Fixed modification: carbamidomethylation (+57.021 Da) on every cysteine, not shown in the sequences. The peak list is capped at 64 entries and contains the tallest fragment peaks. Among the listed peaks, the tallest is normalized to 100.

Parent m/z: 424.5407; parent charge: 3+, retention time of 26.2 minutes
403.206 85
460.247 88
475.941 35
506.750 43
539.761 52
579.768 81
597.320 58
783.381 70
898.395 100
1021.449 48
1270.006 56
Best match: IM[+15.9949]LDGEHGIDR - 0.99
PTMs: oxidation on M2; Elemental formula: C52H86N16O19S; Share of listed intensity explained: 55%; Backbone bonds with an ion: 5 of 10; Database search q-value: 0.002; Neutral mass: 1270.600 Da; Order not shown by the fragments: M2-L3, G5-E6, G8-R11
What each peak is:
- y4, 460.25
- y10++, 579.77
- y5, 597.32
- y7, 783.38
- y8, 898.40

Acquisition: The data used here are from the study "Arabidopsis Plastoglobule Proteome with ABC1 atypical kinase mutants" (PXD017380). Species: Arabidopsis thaliana. Conditions of this sample: strain: Col-0; time: 2.5 weeks growth; medium: soil, 16 hour photoperiod. Proteins were digested with trypsin. For these measurements the instrument was Q Exactive.